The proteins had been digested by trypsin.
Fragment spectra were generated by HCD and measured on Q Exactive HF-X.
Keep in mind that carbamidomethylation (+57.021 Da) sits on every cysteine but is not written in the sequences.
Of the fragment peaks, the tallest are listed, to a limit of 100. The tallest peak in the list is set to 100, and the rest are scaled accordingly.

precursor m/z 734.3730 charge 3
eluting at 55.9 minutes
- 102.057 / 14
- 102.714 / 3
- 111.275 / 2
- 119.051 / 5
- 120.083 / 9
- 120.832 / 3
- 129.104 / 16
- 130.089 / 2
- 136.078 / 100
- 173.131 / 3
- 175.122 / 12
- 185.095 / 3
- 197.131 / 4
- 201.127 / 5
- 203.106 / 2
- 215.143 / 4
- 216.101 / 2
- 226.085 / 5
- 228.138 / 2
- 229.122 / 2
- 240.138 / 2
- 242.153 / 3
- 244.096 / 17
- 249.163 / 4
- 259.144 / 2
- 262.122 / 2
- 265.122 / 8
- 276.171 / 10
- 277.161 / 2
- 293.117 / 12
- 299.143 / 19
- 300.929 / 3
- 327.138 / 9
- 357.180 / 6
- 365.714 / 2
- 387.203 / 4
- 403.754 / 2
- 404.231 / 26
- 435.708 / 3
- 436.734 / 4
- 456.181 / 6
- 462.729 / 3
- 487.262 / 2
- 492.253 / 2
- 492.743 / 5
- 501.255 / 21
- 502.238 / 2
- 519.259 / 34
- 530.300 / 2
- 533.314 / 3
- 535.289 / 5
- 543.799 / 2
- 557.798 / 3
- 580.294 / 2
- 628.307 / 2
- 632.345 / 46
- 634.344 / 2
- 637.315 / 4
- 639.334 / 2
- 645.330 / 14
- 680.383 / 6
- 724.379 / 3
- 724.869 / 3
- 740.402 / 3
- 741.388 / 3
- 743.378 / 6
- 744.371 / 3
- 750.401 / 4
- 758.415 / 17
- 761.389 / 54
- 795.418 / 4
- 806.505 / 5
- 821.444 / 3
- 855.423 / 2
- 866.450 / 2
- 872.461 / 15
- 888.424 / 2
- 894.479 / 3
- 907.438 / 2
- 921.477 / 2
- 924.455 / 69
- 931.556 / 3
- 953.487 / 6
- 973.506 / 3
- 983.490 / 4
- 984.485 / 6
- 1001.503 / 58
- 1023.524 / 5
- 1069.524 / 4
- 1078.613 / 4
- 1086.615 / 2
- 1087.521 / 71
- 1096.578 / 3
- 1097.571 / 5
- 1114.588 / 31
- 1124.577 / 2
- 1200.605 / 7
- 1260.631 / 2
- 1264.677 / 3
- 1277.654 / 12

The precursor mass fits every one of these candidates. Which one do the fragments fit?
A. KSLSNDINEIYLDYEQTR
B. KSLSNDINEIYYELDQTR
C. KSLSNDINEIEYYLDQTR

B (KSLSNDINEIYYELDQTR).

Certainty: very strong
Fragment matches: 175.122 is y1, 276.171 is y2, 404.231 is y3, 519.259 is y4, 632.345 is y5, 761.389 is y6, 924.455 is y7, 462.729 is y7²⁺, 1087.521 is y8, 1200.605 is y9, 530.300 is b5, 645.330 is b6, 758.415 is b7, 872.461 is b8, 436.734 is b8²⁺, 1001.503 is b9, 501.255 is b9²⁺, 1114.588 is b10, 557.798 is b10²⁺, 1277.654 is b11, 639.334 is b11²⁺, 259.144 is y2-NH3, 387.203 is y3-NH3, 743.378 is y6-H2O, 984.485 is y16-H2O²⁺, 628.307 is b6-NH3, 740.402 is b7-H2O, 741.388 is b7-NH3, 983.490 is b9-H2O, 492.253 is b9-H2O²⁺, 492.743 is b9-NH3²⁺, 1096.578 is b10-H2O, 1097.571 is b10-NH3, 1260.631 is b11-NH3, 973.506 is a9, 173.131 is int(SL-CO), 201.127 is int(SL), 216.101 is int(NE-CO), 226.085 is int(NE-H2O), 228.138 is int(IN), 229.122 is int(DI), 244.096 is int(NE), 249.163 is int(IY-CO), 265.122 is int(YE-CO), 277.161 is int(IY), 293.117 is int(YE), 299.143 is int(YY-CO), 327.138 is int(YY), 357.180 is int(INE), 456.181 is int(YYE), 102.057 is immonium E, 136.078 is immonium Y